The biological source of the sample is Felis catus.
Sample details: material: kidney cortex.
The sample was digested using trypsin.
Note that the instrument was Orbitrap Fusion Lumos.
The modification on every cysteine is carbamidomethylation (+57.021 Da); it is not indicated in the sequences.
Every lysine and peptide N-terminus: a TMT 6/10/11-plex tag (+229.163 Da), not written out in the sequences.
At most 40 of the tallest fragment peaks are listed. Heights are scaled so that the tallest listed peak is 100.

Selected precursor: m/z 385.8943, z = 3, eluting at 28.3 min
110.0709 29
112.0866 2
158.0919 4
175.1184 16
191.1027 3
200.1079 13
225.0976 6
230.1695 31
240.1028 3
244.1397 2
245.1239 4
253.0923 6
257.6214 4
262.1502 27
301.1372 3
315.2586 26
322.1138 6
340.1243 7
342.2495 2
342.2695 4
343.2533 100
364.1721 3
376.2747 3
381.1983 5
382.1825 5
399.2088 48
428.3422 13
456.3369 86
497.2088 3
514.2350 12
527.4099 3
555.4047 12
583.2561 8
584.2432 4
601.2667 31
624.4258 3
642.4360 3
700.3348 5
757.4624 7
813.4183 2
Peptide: LLVSDHSR (very strong)
Elemental formula: C47[13C]4H87N14[15N]O15
Calculated mass: 1154.6611 Da
Error: +0.0 ppm
Explained intensity: 97%
Backbone bonds with an ion: 7 of 7
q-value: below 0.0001
Protein match: medium-chain acyl-CoA ligase (ACSM1, A0ABI7Z394)
Location: 186-193
Taxon: Felis catus
Observed mass: 1154.661 Da
What each peak is:
110.0709  imm. H
112.0866  imm. R-NH3
158.0919  y1-NH3
175.1184  y1
191.1027  y3-H2O++
200.1079  y3++
225.0976  internal HS
230.1695  intact tag
244.1397  y2-H2O
245.1239  y2-NH3
253.0923  internal DH
257.6214  y4++
262.1502  y2
301.1372  y5++
315.2586  a1
322.1138  internal SDH-H2O
340.1243  internal SDH
343.2533  b1
381.1983  y3-H2O
382.1825  y3-NH3
399.2088  y3
428.3422  a2
456.3369  b2
497.2088  y4-NH3
514.2350  y4
527.4099  a3
555.4047  b3
583.2561  y5-H2O
584.2432  y5-NH3
601.2667  y5
624.4258  b4-H2O
642.4360  b4
700.3348  y6
757.4624  b5
813.4183  y7